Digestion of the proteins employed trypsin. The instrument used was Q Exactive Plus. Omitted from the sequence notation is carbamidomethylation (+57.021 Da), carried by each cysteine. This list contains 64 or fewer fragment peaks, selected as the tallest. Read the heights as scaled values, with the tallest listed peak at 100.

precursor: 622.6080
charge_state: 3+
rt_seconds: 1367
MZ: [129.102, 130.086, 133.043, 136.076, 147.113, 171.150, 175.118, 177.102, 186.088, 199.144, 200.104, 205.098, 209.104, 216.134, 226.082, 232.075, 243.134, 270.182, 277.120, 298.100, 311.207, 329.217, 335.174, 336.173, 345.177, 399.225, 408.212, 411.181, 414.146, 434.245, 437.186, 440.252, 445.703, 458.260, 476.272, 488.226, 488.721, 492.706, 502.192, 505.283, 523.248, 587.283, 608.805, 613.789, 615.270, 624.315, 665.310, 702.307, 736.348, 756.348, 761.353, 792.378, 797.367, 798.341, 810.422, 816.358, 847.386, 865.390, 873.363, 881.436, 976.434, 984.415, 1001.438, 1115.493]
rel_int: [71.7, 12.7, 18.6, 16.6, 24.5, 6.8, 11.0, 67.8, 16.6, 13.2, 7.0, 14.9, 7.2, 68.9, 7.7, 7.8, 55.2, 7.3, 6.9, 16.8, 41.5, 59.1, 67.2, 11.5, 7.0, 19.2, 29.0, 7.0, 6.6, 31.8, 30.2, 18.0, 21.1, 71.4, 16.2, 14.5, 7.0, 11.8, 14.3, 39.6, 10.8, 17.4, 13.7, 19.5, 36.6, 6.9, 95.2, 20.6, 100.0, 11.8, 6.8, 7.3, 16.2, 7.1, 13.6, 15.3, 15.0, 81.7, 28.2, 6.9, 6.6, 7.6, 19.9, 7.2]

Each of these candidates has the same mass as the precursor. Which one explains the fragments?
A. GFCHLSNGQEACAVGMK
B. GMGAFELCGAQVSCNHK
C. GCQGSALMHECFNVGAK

Candidate A. Matches (b and y ions) = 15 for A, 1 for B and 1 for C.

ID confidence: high
Peaks accounted for: y1-H2O (129.10), y1-NH3 (130.09), imm. C(cam) (133.04), y1 (147.11), a2 (177.10), GQ internal (186.09), b2 (205.10), AC internal (232.08), y3 (335.17), CHL internal (411.18), y4 (434.25), b8²⁺ (437.19), y9-H2O²⁺ (488.23), y9-NH3²⁺ (488.72), b9-NH3²⁺ (492.71), b4 (502.19), y5 (505.28), b5 (615.27), y6 (665.31), b6 (702.31), y7 (736.35), b7-H2O (798.34), b7 (816.36), y8-H2O (847.39), y8 (865.39), b8 (873.36), y9-NH3 (976.43), b9-NH3 (984.42), b9 (1001.44)